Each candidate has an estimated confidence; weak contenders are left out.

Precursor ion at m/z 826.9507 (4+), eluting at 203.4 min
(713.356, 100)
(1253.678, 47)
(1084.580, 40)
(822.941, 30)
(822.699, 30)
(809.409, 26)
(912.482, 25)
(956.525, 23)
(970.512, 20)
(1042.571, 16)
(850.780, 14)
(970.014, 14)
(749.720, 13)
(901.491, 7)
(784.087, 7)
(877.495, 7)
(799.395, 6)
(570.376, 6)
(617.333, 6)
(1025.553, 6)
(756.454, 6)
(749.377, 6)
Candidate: GIRDDELLLLDLHQEPLLHQEAWGLKPR
Probability correct: 0.90
Not ruled out: none close
Modifications: none
Molecular formula: C149H238N42O43
Precursor error: +0.3 ppm
Matched intensity: 54%
Backbone bonds with an ion: 11 of 27
Protein match: PhoH family protein (PP_1291, Q88NC1)
Protein positions: 230-257
Peak annotations:
(713.356, 100) "unassigned"
(1253.678, 47) "b11"
(1084.580, 40) "y9"
(822.941, 30) "unassigned"
(822.699, 30) "precursor-17^4"
(809.409, 26) "unassigned"
(912.482, 25) "b8"
(956.525, 23) "y8"
(970.512, 20) "y16^2+i"
(1042.571, 16) "b18^2"
(850.780, 14) "unassigned"
(970.014, 14) "y16^2"
(749.720, 13) "unassigned"
(901.491, 7) "y15^2"
(784.087, 7) "unassigned"
(877.495, 7) "unassigned"
(799.395, 6) "b7"
(570.376, 6) "y5"
(617.333, 6) "unassigned"
(1025.553, 6) "b9"
(756.454, 6) "y6"
(749.377, 6) "unassigned"

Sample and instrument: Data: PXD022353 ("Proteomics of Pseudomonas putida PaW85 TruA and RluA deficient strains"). Organism of origin: Pseudomonas putida KT2440. Sample conditions: strain: PaW85 (KT2440 isogenic); material: whole cells; genotype: wild type; medium: M9 glucose + casamino acids; time: mid-log phase. Enzymatic digestion was performed using trypsin. Acquisition was done on LTQ Orbitrap XL.